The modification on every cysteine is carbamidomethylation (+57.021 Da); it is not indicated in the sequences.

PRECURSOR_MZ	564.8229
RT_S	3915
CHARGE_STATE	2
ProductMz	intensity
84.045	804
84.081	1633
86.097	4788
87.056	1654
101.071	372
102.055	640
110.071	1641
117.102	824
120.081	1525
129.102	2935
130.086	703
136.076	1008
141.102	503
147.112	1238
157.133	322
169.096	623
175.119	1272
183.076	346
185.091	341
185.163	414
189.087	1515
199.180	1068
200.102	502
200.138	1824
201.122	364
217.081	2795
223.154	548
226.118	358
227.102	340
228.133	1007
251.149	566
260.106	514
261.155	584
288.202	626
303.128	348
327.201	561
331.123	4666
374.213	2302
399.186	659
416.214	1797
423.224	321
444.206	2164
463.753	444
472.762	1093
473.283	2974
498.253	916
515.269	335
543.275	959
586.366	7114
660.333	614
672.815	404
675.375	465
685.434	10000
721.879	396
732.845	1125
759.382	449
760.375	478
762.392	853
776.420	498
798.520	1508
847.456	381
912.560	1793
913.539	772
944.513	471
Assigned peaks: 175.119 -> y(1) +R; 374.213 -> y(4) +GAA; 473.283 -> y(5) +V; 586.366 -> y(6) +I; 685.434 -> y(7) +V; 798.520 -> y(8) +I; 912.560 -> y(9) +N; 217.081 -> b(2) +SE; 331.123 -> b(3) +N; 444.206 -> b(4) +I; 543.275 -> b(5) +V; 189.087 -> a(2); 303.128 -> a(3); 416.214 -> a(4); 200.102 -> internal GAA; 200.138 -> internal NI-CO; 228.133 -> internal NI; 327.201 -> internal NIV; 84.045 -> immonium E-H2O; 86.097 -> immonium L/I; 87.056 -> immonium N; 102.055 -> immonium E
Assignment: SENIVIVGAAR
Confidence in the match: 0.99
Alternatives: n/a
Formula: C48H85N15O16
Theoretical neutral mass: 1127.6299 Da
Explained intensity: 64%
Bond coverage: 7 of 10
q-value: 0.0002
Stretches of unproven order: S1-E2, G8-A10

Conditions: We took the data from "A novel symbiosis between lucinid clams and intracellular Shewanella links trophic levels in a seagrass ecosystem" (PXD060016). Metaproteomic study of gill tissue from the lucinid clam Loripes orbiculatus collected in intertidal seagrass meadows at two sites, characterising the sulfur-oxidizing symbiont and a novel intracellular Shewanella symbiont. Twenty specimens (10 per site) were analysed. Gill proteins extracted in SDT buffer and digested with trypsin by FASP; 800 ng of peptides separated on a 75 cm C18 column with a 140 min gradient; Q Exactive HF data-dependent top-15 HCD acquisition. Recorded for this sample: organism: Loripes orbiculatus with symbionts (Candidatus Thiodiazotropha taylori, Shewanella sp.); material: gill tissue; setting: intertidal seagrass sediment. Protein digestion was performed with trypsin. The peptide ions were fragmented by HCD; the mass spectrometer was Q Exactive HF.